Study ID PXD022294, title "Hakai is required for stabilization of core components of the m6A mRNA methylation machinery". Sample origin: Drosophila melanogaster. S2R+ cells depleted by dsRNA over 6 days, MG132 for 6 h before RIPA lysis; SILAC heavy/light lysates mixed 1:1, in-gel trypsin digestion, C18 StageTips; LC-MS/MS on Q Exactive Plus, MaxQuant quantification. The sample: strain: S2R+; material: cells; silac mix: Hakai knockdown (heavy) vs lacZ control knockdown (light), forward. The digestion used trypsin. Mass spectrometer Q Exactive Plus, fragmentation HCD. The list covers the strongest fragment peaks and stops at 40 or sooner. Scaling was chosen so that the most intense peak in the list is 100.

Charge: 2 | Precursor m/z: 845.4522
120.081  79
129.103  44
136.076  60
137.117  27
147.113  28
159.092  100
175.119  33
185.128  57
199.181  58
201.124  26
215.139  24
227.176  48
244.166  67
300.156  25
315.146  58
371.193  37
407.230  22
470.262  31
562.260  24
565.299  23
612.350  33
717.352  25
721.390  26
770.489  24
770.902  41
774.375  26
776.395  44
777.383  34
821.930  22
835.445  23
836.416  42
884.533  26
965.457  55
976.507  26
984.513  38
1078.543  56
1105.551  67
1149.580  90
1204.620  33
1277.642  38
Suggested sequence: ILWQALEN[Deamidated]GVSAYPK
Assignment confidence: confident, 99%
Monoisotopic mass: 1688.8774 Da
Precursor error: +7.4 ppm
Bonds covered: 11 of 14
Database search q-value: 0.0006
Taxon: Drosophila melanogaster
Order taken from the database: G9-V10, S11-A12
Fragment annotation: y1-H2O (129.103); imm. Y (136.076); y1 (147.113); imm. W (159.092); AL internal (185.128); a2 (199.181); b2 (227.176); y2 (244.166); WQ internal (315.146); y3 (407.230); y5 (565.299); b5 (612.350); y7 (721.390); y8 (836.416); y9 (965.457); y10 (1078.543); y11 (1149.580); y12 (1277.642)